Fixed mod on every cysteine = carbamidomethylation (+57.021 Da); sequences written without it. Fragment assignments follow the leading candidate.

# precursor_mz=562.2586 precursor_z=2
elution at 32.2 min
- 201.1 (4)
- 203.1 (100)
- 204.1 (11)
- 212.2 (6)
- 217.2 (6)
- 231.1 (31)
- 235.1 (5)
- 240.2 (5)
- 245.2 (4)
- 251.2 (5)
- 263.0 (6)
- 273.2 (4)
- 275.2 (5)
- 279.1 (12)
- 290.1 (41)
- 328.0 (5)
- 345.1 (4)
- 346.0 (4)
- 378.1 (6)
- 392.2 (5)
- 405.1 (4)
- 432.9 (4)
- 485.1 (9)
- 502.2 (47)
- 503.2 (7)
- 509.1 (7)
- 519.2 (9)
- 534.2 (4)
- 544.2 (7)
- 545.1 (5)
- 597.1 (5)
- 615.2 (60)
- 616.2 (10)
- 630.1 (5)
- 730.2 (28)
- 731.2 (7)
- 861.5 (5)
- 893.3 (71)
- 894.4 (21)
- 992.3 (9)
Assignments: 203.1 is a2 | 893.3 is y7 | 615.2 is y5 | 502.2 is y4 | 290.1 is y2 | 231.1 is b2 | 730.2 is y6 | 894.4 is y7 M+1 | 616.2 is y5 M+1 | 485.1 is y4-NH3 | 992.3 is y8 | 509.1 is b4 | 731.2 is y6 M+1 | 503.2 is y4 M+1 | 405.1 is y3
ID: MVYDLPDDR, probability 0.99
Monoisotopic mass: 1122.5016 Da; Precursor error: +1.0 ppm; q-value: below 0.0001; Protein match: ESX secretion system protein YukB (yukB, C0SPA7); Protein's organism: Bacillus subtilis; Observed mass: 1122.503 Da

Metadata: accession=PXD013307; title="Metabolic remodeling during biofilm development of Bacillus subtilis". Origin (species): Bacillus subtilis subsp. subtilis NCIB 3610 = ATCC 6051 = DSM 10. Recorded for this sample: strain: NCIB 3610; material: pellicle biofilm cells; time: 28 h. The enzyme used for digestion was trypsin. Fragmentation: HCD. Fragment tolerance: 0.5 m/z.